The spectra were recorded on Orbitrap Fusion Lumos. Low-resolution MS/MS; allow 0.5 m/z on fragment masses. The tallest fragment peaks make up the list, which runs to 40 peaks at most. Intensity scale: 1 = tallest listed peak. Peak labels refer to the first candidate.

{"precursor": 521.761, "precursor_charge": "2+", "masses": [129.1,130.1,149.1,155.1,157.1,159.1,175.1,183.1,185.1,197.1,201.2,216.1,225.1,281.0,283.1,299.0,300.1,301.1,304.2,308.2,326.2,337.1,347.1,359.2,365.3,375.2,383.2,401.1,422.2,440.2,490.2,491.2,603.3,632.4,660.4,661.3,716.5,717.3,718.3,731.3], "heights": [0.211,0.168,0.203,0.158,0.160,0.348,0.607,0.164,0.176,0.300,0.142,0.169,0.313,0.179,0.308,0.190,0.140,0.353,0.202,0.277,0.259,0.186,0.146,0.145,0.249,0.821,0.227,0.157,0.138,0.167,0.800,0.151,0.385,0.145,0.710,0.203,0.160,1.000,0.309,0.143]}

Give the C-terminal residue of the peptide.
Arginine (R)

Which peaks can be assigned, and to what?
175.1: y1, 304.2: y2, 375.2: y3, 490.2: y4, 603.3: y5, 660.4: y6, 717.3: y7, 359.2: y7++, 225.1: b2, 326.2: b3, 383.2: b4, 440.2: b5, 157.1: y1-H2O, 308.2: b3-H2O, 365.3: b4-H2O, 422.2: b5-H2O, 197.1: a2, 491.2: y4 13C, 661.3: y6 13C, 718.3: y7 13C

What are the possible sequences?
(-nh3)-QLTGGLDAER
ID confidence: 99%
Close rivals: none in contention